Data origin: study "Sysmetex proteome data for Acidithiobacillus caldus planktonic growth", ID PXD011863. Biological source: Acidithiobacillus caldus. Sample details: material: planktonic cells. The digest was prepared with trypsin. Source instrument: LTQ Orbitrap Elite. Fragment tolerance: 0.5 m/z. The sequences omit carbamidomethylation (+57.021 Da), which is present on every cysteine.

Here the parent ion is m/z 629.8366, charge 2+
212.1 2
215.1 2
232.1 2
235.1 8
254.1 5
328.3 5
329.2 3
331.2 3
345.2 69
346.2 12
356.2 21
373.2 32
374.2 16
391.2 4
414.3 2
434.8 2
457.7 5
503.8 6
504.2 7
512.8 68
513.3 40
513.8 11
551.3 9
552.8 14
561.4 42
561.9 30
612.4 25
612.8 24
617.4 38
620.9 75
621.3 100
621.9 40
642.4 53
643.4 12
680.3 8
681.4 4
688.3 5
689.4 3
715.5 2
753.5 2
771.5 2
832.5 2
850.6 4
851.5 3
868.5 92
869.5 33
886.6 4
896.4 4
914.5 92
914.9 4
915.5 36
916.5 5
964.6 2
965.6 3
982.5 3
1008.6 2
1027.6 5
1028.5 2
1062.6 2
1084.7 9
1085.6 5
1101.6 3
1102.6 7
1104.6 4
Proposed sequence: HPRPEAPEIGR
How sure: near certain
PTMs: none | Chemical formula: C54H87N19O16 | Theoretical neutral mass: 1257.6578 Da | Error: +0.7 ppm | Share of listed intensity explained: 60% | Cleavages seen: 9 of 10 | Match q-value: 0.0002 | From protein: Uncharacterized protein (BAE27_07920, A0A1E7YMT3) | Protein positions: 126-136 | Measured neutral mass: 1257.659 Da
Assigned peaks:
y2	232.1
b2	235.1
y3-NH3	328.3
y3	345.2
b3-H2O	373.2
b3	391.2
y8++	434.8
y9-H2O++	503.8
y9++	512.8
y10++	561.4
b5	617.4
prec-H2O++	620.9
y6	642.4
y6 M+1	643.4
b6	688.3
b6 M+1	689.4
y7-H2O	753.5
y7	771.5
y8-H2O	850.6
y8	868.5
y8 M+1	869.5
a8	886.6
b8	914.5
b9	1027.6
b9 M+1	1028.5
b10	1084.7
b10 M+1	1085.6
y10-NH3	1104.6